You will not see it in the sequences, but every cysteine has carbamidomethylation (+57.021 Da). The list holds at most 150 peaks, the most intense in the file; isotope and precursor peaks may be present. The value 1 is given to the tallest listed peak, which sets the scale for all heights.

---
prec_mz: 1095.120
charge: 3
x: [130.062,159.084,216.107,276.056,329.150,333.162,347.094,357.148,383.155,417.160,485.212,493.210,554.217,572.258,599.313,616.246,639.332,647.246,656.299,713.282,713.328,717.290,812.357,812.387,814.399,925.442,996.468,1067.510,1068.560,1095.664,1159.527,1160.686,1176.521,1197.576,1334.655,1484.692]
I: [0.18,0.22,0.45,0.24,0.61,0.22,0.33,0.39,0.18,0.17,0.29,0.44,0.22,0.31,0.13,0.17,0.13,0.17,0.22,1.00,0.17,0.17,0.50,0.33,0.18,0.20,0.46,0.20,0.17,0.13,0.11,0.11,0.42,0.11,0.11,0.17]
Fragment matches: y4 493.210, y6 713.282, y6(2+) 357.148, y7 812.357, y8 925.442, y9 996.468, y10 1067.510, b4 485.212, b5 572.258, b10 1176.521, b6-18 717.290, b10-17 1159.527
Candidate: (ac)-AGWQSYVDNLMCDGCCQEAAIVGYCDAK
Est. probability: 90%
Other contenders: none
Mods: acetylation on the N-terminus
Molecular formula: C136H203N37O48S5
Intensity explained: 47%
Source protein: Profilin-2 (PFN2, P35080)
Protein's organism: Homo sapiens
Neutral mass: 3282.338 Da

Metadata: The sample originates from Homo sapiens. Experimental condition: strain: induced pluripotent stem cell line 606A1, passage 46; material: cell lysate. Enzyme used for proteolysis: trypsin. Acquisition instrument: TripleTOF 5600.